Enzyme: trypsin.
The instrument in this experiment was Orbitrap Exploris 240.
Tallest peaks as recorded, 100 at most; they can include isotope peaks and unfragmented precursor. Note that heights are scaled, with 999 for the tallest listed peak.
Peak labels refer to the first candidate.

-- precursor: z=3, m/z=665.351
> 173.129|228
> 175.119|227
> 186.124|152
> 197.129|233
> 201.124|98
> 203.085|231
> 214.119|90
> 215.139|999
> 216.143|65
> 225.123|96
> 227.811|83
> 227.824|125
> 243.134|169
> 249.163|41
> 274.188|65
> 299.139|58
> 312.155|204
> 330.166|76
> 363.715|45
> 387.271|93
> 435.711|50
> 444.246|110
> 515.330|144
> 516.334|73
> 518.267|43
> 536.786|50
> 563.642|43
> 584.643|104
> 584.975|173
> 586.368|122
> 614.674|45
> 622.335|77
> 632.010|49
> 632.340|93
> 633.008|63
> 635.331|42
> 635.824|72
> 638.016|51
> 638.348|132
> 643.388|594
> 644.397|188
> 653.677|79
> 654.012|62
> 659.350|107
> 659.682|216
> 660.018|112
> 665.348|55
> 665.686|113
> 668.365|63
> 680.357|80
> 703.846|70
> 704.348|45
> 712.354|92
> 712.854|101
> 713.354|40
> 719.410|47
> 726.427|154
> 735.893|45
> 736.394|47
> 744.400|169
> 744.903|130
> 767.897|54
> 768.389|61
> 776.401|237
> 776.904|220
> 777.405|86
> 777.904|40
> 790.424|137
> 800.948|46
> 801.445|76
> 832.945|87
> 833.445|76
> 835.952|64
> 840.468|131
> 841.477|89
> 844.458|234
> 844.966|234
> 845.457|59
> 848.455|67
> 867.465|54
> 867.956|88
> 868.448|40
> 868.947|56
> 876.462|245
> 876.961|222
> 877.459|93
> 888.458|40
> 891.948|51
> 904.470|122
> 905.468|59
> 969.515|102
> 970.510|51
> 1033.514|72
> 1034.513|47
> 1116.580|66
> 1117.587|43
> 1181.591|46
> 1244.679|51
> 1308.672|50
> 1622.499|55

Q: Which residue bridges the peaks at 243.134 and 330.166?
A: The gap is 87.032, which matches serine (S), residue mass 87.032.

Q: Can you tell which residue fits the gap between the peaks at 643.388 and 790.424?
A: Peak-to-peak difference 147.036; matches methionine (M) with oxidation, residue mass 147.035.

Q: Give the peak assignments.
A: y1+ 175.12; y2+ 274.19; y3+ 387.27; y4+ 515.33; y5+ 586.37; y6+ 643.39; y7+ 790.42; y8+ 904.47; y9+ 1033.51; y11+ 1308.67; y12++ 712.35; y13++ 776.40; y14++ 832.95; y15++ 876.46; y15+++ 584.64; y16+++ 622.34; b2+ 243.13; b3+ 330.17; y7-CH4SO+ 726.43; y8-CH4SO+ 840.47; y9-CH4SO+ 969.52; y10-CH4SO+ 1116.58; y11-CH4SO+ 1244.68; y12-CH4SO++ 680.36; y12-NH3++ 703.85; y13-CH4SO++ 744.40; y14-CH4SO++ 800.95; y15-CH4SO++ 844.46; b2-H2O+ 225.12; b3-H2O+ 312.16; b6-H2O+ 668.37; b9-H2O++ 536.79; a2+ 215.14; precursor-H2O+++ 659.35; precursor-NH3+++ 659.68; precursor+++ 665.35; int. IS-CO 173.13; int. IS 201.12; int. SLKD 444.25; a2+ 13C 216.14; y4+ 13C 516.33; y15+++ 13C 584.98; y6+ 13C 644.40; precursor-NH3+++ 13C 660.02; precursor+++ 13C 665.69; y12-NH3++ 13C 704.35; y12++ 13C 712.85; y12++ 13C2 713.35; y13-CH4SO++ 13C 744.90; y13++ 13C 776.90; y13++ 13C2 777.41; y13++ 13C3 777.90; y14-CH4SO++ 13C 801.45; y14++ 13C 833.45; y8-CH4SO+ 13C 841.48; y15-CH4SO++ 13C 844.97; y15++ 13C 876.96; y15++ 13C2 877.46; y8+ 13C 905.47; y9-CH4SO+ 13C 970.51; y9+ 13C 1034.51; y10-CH4SO+ 13C 1117.59

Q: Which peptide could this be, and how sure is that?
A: {"EISLKDKFENM(+15.99)GAQLVR": "99%"}